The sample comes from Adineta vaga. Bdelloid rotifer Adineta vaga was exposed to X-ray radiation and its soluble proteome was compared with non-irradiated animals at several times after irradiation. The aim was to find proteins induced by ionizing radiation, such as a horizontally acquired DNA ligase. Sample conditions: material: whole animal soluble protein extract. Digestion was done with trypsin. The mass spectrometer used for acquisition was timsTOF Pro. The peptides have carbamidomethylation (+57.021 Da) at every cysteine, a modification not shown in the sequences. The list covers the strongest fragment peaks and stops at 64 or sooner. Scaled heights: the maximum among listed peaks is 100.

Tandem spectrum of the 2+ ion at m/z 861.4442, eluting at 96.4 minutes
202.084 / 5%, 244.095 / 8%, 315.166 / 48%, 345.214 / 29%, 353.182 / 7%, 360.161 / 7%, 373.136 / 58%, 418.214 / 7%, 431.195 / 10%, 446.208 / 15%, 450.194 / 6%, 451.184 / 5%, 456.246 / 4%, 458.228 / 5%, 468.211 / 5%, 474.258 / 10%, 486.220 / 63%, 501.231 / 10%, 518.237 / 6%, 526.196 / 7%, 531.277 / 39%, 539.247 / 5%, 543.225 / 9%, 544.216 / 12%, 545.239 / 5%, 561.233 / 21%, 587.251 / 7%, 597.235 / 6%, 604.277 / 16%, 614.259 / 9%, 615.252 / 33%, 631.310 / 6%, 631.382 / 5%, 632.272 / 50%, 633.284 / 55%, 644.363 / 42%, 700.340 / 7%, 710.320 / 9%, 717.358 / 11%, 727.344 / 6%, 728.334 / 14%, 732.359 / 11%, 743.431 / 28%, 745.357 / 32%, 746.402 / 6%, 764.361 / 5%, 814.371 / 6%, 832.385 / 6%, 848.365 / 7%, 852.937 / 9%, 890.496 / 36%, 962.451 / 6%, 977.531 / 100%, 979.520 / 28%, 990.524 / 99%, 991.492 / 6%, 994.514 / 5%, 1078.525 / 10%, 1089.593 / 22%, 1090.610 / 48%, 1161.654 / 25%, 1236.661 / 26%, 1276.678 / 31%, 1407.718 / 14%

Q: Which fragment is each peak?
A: {"y3 +PTK": 345.214, "y4 +E": 474.258, "y5 +G": 531.277, "y6 +L": 644.363, "y7 +V": 743.431, "y8 +F": 890.496, "y9 +S": 977.531, "y10 +I": 1090.610, "y11 +A": 1161.654, "y12 +D": 1276.678, "y13 +M": 1407.718, "b2 +SN": 202.084, "b3 +L": 315.166, "b4 +M": 446.208, "b5 +D": 561.233, "b6 +A": 632.272, "b7 +I": 745.357, "b8 +S": 832.385, "b10 +FV": 1078.525, "y4-H2O": 456.246, "b5-H2O": 543.225, "b6-H2O": 614.259, "b6-NH3": 615.252, "b7-H2O": 727.344, "b7-NH3": 728.334, "b8-H2O": 814.371, "a4": 418.214, "a6": 604.277, "a7": 717.358, "precursor-NH3 2+": 852.937, "internal-LMD": 360.161, "internal-LMDA": 431.195}

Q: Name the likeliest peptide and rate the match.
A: SNLMDAISFVLGEPTK
Posterior probability: 99%